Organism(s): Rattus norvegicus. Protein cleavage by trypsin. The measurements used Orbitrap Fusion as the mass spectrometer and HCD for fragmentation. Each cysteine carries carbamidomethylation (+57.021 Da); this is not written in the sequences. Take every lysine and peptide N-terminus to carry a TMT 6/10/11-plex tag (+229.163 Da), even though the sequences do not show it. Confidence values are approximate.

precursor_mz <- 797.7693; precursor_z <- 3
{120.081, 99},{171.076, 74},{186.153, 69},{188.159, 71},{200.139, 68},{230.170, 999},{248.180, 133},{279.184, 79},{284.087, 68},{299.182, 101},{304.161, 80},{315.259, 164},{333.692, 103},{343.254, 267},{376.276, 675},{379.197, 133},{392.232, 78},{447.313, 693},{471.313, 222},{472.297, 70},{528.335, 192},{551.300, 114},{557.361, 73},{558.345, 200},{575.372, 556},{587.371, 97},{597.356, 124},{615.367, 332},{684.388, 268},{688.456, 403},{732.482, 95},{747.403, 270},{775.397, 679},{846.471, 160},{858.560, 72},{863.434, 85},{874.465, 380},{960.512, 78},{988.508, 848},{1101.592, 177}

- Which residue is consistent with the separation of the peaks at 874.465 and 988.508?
  Gap 114.043: asparagine (N), residue mass 114.043.

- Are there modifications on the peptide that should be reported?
  No, there is none to report.

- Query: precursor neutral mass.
  Neutral mass = 3 × (m/z − 1.00728) = 2390.286 Da.

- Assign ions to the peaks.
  [(230.170, "tag ion"), (315.259, "a(1)+"), (343.254, "b(1)+"), (376.276, "y(1)+"), (447.313, "y(2)+"), (471.313, "b(2)+"), (528.335, "b(3)+"), (557.361, "y(3)-H2O+"), (558.345, "y(3)-NH3+"), (575.372, "y(3)+"), (587.371, "a(4)+"), (597.356, "b(4)-H2O+"), (615.367, "b(4)+"), (688.456, "y(4)+"), (747.403, "a(5)+"), (775.397, "b(5)+"), (846.471, "a(6)+"), (858.560, "y(6)+"), (874.465, "b(6)+"), (960.512, "a(7)+"), (988.508, "b(7)+"), (1101.592, "b(8)+")]

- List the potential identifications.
  LQGSCVNISTEDGLLQAK - 0.99

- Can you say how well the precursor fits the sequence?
  The theoretical value, m/z 797.7700, yields a relative error of -0.9 ppm.

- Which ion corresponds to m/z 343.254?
  The peak at m/z 343.254 is the ion b(1)+, which here means the first residue (L), charge 1+.

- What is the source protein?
  Family with sequence similarity 185, member A (Fam185a, A0A8I6A565), residues 211 to 228.

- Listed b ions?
  b1, b2, b3, b4, b5, b6, b7 and b8.